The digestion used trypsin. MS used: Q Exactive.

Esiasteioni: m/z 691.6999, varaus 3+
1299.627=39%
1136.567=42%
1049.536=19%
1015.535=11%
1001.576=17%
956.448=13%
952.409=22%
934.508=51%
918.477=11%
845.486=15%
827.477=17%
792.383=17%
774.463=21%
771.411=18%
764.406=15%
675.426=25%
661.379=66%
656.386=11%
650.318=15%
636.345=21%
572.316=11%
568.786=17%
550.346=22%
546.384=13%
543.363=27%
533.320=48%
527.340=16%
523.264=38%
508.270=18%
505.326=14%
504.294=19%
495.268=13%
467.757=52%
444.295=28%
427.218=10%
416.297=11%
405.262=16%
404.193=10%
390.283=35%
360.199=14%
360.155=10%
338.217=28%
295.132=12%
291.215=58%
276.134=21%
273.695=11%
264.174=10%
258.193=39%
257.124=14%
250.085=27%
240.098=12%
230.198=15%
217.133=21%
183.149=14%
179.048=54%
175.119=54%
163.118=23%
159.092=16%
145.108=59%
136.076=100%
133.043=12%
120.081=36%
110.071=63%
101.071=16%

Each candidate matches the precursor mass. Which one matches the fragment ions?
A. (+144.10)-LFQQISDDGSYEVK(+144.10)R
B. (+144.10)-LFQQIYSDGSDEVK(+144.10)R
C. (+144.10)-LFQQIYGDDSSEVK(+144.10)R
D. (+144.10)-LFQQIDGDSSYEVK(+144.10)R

B - (+144.10)-LFQQIYSDGSDEVK(+144.10)R.

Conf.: 0.99
Peak assignments: imm. Y at 136.076 | b4 at 661.379 | intact tag at 145.108 | y1 at 175.119 | y7++ at 467.757 | y7 at 934.508 | b3 at 533.320 | y9 at 1136.567 | y10 at 1299.627 | b1 at 258.193 | imm. F at 120.081 | y4++ at 338.217 | y4 at 675.426 | int(FQ) at 276.134 | b5 at 774.463 | y8 at 1049.536 | y9++ at 568.786 | imm. Q at 101.071 | b2 at 405.262 | y10++ at 650.318 | a1 at 230.198 | int(QQ) at 257.124 | a3 at 505.326 | y3 at 546.384 | y3++ at 273.695 | int(FQQ) at 404.193